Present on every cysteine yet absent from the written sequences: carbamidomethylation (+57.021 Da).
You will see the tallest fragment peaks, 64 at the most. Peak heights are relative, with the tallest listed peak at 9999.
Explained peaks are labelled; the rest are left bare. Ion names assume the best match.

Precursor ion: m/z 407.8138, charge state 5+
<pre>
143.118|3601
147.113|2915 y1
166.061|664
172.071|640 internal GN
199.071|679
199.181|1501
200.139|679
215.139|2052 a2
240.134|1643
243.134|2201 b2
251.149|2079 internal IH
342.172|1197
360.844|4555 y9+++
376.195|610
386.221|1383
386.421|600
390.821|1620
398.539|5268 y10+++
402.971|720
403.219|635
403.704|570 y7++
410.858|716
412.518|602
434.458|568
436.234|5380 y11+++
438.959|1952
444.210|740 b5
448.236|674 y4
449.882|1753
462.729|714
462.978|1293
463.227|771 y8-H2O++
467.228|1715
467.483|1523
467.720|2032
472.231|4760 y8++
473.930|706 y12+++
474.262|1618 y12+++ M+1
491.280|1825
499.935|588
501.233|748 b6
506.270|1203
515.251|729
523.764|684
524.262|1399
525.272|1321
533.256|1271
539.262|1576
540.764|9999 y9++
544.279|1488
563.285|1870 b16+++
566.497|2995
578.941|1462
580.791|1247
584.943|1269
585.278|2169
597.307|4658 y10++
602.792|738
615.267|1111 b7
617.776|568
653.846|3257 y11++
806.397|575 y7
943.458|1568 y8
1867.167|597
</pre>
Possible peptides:
* IESGGGNILIHHSRDTAEK as its M+1 isotope, strong, 90%
Molecular formula: C85H140N28O30; Share of listed intensity explained: 53%; Bond coverage: 12 of 18; Species: Homo sapiens

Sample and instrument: Organism: Homo sapiens. The sample: strain: NB4; material: cells; medium: RPMI-1640; method: label-free nanoLC-MS/MS, Q Exactive, Top10 HCD. Enzyme: trypsin. Fragmentation used: HCD.